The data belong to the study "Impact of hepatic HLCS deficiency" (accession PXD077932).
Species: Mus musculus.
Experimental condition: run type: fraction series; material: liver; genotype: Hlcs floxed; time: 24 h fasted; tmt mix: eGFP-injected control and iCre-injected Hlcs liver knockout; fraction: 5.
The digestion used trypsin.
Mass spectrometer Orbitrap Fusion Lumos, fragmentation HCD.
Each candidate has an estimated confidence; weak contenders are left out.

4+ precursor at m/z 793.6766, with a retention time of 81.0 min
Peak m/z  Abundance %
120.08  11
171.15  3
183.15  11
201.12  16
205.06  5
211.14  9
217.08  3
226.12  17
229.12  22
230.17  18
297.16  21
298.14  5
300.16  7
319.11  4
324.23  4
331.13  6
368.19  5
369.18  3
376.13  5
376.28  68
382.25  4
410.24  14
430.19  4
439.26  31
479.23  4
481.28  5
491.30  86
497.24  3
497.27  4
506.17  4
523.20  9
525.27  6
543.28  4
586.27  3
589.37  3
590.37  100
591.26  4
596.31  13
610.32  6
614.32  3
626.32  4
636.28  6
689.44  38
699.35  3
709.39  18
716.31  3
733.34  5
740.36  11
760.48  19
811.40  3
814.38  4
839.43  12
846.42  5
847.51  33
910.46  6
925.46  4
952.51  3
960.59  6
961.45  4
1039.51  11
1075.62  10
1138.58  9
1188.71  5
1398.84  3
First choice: VEAPQALSENVLFGM(+15.99)GNPLLDISAVVDK(+229.16) (98%)
Molecular formula: C138[13C]4H232N33[15N]O45S; Theoretical neutral mass: 3170.6736 Da; Precursor mass error: +1.2 ppm; Backbone bonds with an ion: 18 of 27; Protein match: Adenosine kinase (Adk, P55264); Species: Mus musculus; Order not fixed by the main ion series: V1-E2, P4-Q5, S8-E9, L12-N17, P18-L19
Fragment assignments: 120.08 imm F; 183.15 int PL-CO; 201.12 a2; 205.06 int GM(+15.99); 211.14 int PL; 217.08 int SE; 226.12 int PQ; 229.12 b2; 230.17 whole tag; 297.16 int APQ; 298.14 int EAP; 300.16 b3; 319.11 int M(+15.99)GN; 324.23 int PLL; 331.13 int SEN; 368.19 int APQA; 376.13 int GM(+15.99)GN; 376.28 y1; 410.24 int PQAL; 430.19 int SENV; 439.26 int PLLD; 491.30 y2; 497.27 a5; 525.27 b5; 590.37 y3; 596.31 b6; 626.32 int PQALSE; 689.44 y4; 709.39 b7; 760.48 y5; 847.51 y6; 925.46 b9; 952.51 y16-NH3++; 960.59 y7; 1039.51 b10; 1075.62 y8; 1138.58 b11; 1188.71 y9; 1398.84 y11